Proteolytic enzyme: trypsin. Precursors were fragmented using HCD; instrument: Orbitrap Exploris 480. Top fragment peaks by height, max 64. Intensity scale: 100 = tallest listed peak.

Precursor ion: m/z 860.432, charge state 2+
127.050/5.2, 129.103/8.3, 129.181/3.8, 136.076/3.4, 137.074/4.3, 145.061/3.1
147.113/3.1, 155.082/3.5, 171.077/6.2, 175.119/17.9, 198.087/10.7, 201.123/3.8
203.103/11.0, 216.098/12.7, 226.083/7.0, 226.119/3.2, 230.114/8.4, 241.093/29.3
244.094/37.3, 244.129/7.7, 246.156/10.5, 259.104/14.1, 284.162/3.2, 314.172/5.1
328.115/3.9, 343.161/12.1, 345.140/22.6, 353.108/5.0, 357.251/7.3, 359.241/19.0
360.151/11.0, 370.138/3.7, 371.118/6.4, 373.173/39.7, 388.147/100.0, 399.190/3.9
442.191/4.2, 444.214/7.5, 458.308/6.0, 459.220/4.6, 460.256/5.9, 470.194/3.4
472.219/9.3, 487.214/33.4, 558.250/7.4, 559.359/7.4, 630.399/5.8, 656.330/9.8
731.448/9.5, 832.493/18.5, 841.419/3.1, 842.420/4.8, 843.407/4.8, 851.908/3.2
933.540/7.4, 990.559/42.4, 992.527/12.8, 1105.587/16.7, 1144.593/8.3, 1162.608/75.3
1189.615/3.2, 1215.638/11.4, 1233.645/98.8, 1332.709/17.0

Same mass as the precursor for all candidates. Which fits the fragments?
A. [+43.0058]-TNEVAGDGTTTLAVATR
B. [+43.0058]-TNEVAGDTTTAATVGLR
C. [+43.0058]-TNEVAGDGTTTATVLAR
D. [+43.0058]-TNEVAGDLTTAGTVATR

It's C: [+43.0058]-TNEVAGDGTTTATVLAR. The matched b and y ions number 15 for A, 11 for B, 19 for C and 11 for D.

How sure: 90%
Fragment matches: y1+ (175.119); y2+ (246.156); y3+ (359.241); y4+ (458.308); y5+ (559.359); y6+ (630.399); y7+ (731.448); y8+ (832.493); y9+ (933.540); y10+ (990.559); y11+ (1105.587); y12+ (1162.608); y13+ (1233.645); y14+ (1332.709); b1+ (145.061); b2+ (259.104); b3+ (388.147); b4+ (487.214); b5+ (558.250); y12-H2O+ (1144.593); y13-H2O+ (1215.638); b2-H2O+ (241.093); b3-H2O+ (370.138); b3-NH3+ (371.118); a3+ (360.151); a4+ (459.220); internal TV (201.123); internal TT (203.103); internal NE-CO (216.098); internal NE-H2O (226.083); internal NE (244.094); internal NEV (343.161)